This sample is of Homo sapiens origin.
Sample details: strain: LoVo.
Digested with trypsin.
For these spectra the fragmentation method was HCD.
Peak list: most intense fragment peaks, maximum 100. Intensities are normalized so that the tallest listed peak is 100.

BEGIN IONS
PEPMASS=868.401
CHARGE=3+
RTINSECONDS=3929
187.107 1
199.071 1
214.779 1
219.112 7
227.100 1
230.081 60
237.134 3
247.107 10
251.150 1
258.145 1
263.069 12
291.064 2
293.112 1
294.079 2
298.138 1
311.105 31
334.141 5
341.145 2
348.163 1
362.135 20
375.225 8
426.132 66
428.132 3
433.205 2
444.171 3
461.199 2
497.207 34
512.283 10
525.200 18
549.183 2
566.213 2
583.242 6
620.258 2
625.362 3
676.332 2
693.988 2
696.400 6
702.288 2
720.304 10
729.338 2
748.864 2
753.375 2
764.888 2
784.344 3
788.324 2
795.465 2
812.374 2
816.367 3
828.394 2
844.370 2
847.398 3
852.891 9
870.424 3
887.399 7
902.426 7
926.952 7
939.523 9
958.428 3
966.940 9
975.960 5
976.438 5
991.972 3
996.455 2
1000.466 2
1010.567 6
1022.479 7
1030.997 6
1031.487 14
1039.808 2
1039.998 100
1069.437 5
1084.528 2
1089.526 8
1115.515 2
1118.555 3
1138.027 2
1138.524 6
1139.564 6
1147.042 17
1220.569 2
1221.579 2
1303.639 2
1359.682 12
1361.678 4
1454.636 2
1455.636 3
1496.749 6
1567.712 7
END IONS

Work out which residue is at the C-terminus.
It is lysine (K).

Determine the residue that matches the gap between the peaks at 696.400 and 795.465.
With a residue mass of 99.068, valine (V) matches the gap of 99.065.

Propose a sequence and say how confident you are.
YM[Oxidation]DVPENNQHGYEAGSVALHVEK
Confidence in the match: 99%
Other possibilities: n/a

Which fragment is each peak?
187.11  internal SV
227.10  internal PE
237.13  internal HV
247.11  b2-CH4SO
251.15  internal LH
258.15  y2-H2O
263.07  internal M[Oxidation]D
293.11  internal YE
311.11  b2
341.15  internal PEN
362.14  b3-CH4SO
375.23  y3
426.13  b3
461.20  b4-CH4SO
497.21  a4
512.28  y4
525.20  b4
583.24  internal PENNQ
625.36  y5
696.40  y6
720.30  internal PENNQH
748.86  y14++
788.32  b13-H2O++
795.47  y7
926.95  y17++
939.52  y9
1010.57  y10
1031.00  y19-H2O++
1031.49  y19-NH3++
1040.00  y19++
1089.53  y20++
1138.03  y21-H2O++
1138.52  y21-NH3++
1147.04  y21++
1220.57  y22++
1359.68  y13
1496.75  y14

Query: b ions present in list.
b2, b3 and b4.